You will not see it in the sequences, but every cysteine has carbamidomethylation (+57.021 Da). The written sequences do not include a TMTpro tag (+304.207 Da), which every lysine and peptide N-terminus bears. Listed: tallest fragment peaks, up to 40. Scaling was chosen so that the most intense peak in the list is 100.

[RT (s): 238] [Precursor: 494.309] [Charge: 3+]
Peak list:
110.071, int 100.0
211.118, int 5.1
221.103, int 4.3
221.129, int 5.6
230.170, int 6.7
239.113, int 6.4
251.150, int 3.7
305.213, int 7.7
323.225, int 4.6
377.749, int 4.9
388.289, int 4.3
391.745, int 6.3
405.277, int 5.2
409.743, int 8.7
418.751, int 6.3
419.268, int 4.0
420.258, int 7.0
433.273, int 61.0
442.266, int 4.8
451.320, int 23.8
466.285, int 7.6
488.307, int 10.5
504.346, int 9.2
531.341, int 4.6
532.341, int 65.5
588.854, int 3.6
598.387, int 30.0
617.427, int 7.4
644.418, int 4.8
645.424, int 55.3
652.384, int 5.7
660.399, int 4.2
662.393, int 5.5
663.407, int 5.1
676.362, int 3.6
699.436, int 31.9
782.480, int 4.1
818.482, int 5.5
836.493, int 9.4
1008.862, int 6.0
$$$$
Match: QVLHTFK
ID confidence: almost certain, 99%
Modifications: only the fixed ones; Formula: C57[13C]14H115N13[15N]4O16; Calculated mass: 1479.9059 Da; Share of listed intensity explained: 86%; Bond coverage: 6 of 6; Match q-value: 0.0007; Protein's organism: Homo sapiens
Fragment assignments: 110.071 H immonium, 532.341 b2, 433.273 b1, 645.424 b3, 699.436 y3, 598.387 y2, 451.320 y1, 488.307 precursor-H2O+++, 836.493 y4, 504.346 a2, 409.743 y4-H2O++, 305.213 whole tag, 466.285 y5-H2O++, 617.427 a3, 239.113 internal HT, 418.751 y4++, 391.745 b4++, 818.482 y4-H2O, 405.277 a1, 211.118 internal HT-CO, 442.266 b5++, 221.103 internal HT-H2O, 782.480 b4, 251.150 internal LH

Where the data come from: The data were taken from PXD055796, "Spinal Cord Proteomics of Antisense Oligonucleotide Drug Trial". Sample from Homo sapiens. Sample conditions: run type: fraction series; material: spinal cord tissue; extract: high-pH reversed-phase peptide fraction; fraction: 23. For digestion, trypsin was used. Acquisition details: instrument Orbitrap Astral, fragmentation HCD.